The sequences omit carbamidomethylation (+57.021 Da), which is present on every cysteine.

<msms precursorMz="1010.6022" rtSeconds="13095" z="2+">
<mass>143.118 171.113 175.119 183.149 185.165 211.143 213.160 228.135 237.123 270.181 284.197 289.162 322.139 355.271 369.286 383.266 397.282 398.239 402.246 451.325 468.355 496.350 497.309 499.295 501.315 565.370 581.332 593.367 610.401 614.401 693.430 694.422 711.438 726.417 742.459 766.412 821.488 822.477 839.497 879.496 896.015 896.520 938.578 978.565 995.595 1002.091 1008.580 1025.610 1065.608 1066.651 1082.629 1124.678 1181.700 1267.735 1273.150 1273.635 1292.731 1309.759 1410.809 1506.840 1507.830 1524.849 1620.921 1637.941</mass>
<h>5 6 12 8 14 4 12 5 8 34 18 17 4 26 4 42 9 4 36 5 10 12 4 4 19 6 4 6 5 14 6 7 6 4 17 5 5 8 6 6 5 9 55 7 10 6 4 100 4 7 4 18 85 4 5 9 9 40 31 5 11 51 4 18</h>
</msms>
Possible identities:
1. VIGLLNTQGVSPVQLVLNR (99%)
PTMs: none
Chemical formula: C90H158N26O26
Error: +2.9 ppm
Matched intensity: 89%
Backbone bonds with an ion: 16 of 18
Measured neutral mass: 2019.190 Da
Order not fixed by the main ion series: V1-I2, P12-V13
Peak annotations: int. IG-CO at 143.118, int. IG at 171.113, y1 at 175.119, a2 at 185.165, b2 at 213.160, int. LN at 228.135, b3 at 270.181, int. IGL at 284.197, y2 at 289.162, a4 at 355.271, b4 at 383.266, int. IGLL at 397.282, int. GLLN at 398.239, y3 at 402.246, a5 at 468.355, b5 at 496.350, y4 at 501.315, b6-NH3 at 593.367, y5 at 614.401, b7-H2O at 693.430, b7 at 711.438, y6 at 742.459, b8-H2O at 821.488, b8-NH3 at 822.477, b8 at 839.497, b9-NH3 at 879.496, y17-NH3++ at 896.015, b9 at 896.520, y8 at 938.578, b10-NH3 at 978.565, b10 at 995.595, parent-NH3++ at 1002.091, y9-NH3 at 1008.580, y9 at 1025.610, b11 at 1082.629, y10 at 1124.678, y11 at 1181.700, y12-NH3 at 1292.731, y12 at 1309.759, y13 at 1410.809, y14-H2O at 1506.840, y14-NH3 at 1507.830, y14 at 1524.849, y15-NH3 at 1620.921, y15 at 1637.941

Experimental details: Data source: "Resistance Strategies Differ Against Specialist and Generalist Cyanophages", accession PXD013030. Sample details: organism: Synechococcus; treatment: cyanophage infection. Digestion protease: trypsin. Acquisition: HCD on Q Exactive.